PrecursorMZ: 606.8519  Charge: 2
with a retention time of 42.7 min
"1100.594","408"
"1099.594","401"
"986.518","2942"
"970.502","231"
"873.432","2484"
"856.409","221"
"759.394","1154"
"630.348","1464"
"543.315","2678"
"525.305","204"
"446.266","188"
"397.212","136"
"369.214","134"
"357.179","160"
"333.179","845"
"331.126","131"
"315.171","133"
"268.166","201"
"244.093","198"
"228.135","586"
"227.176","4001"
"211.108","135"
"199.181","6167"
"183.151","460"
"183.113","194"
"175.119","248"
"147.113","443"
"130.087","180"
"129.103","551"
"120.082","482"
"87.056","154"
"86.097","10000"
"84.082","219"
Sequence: ILLNESPLGEK
Confidence in the match: 0.99
Modified residues: none
Theoretical neutral mass: 1211.6762 Da
Precursor error: +10.8 ppm
Matched intensity: 95%
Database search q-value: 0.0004
Matched peaks: {"147.113": "y1", "333.179": "y3", "446.266": "y4", "543.315": "y5", "630.348": "y6", "759.394": "y7", "873.432": "y8", "986.518": "y9", "1099.594": "y10", "227.176": "b2", "129.103": "y1-H2O", "130.087": "y1-NH3", "315.171": "y3-H2O", "525.305": "y5-H2O", "856.409": "y8-NH3", "199.181": "a2", "228.135": "LN internal", "244.093": "NE internal", "268.166": "PLG internal", "331.126": "NES internal", "357.179": "LNE internal", "397.212": "PLGE internal", "84.082": "immonium K-NH3", "86.097": "immonium L/I", "87.056": "immonium N", "1100.594": "y10 iso1"}

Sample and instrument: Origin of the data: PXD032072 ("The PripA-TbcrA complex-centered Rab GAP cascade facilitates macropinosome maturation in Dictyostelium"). The sample comes from Dictyostelium discoideum. enzyme=trypsin. Spectra were acquired by HCD fragmentation; the instrument was Q Exactive.